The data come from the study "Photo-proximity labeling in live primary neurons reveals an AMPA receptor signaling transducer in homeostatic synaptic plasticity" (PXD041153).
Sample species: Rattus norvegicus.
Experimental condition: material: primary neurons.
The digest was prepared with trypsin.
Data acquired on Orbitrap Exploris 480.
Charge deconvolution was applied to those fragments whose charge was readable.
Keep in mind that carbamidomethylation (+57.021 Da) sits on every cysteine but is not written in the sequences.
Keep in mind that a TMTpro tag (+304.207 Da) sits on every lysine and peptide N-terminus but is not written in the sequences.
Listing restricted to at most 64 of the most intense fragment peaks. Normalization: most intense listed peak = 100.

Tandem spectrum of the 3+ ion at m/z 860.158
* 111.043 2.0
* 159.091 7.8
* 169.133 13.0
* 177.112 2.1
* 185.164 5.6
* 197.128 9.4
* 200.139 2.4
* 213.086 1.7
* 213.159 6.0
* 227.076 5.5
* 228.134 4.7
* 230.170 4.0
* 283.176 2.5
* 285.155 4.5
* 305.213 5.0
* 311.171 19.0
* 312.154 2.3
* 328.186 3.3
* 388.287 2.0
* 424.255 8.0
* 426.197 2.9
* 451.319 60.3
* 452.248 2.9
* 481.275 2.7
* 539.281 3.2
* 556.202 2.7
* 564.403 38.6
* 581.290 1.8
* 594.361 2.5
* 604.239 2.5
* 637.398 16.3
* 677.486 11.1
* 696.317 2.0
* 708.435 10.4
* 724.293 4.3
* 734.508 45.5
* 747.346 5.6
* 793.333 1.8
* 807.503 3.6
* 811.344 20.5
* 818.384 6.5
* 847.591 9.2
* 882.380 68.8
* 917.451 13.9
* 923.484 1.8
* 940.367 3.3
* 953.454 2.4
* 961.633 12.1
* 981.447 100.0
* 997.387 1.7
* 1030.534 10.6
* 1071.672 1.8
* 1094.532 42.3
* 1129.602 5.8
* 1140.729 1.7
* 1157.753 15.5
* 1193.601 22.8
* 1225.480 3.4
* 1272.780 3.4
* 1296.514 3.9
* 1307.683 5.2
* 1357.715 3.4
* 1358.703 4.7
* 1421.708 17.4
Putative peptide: PQDLMVTCTAPVNIAVIK - good
Mods: only the fixed ones
Formula: C102[13C]14H198N24[15N]4O32S2
Theoretical neutral mass: 2577.4519 Da
Intensity explained: 33%
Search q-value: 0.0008
Species: Rattus norvegicus
Stretches of unproven order: P1-A10, P11-V12, A15-V16
Ion assignments:
mz,ion
451.319,y1
734.508,y4
564.403,y2
311.171,internal PVN
1421.708,b10
1157.753,y8
961.633,y6
847.591,y5
424.255,internal PVNI
305.213,tag ion
594.361,internal PVNIAV
1140.729,y8-17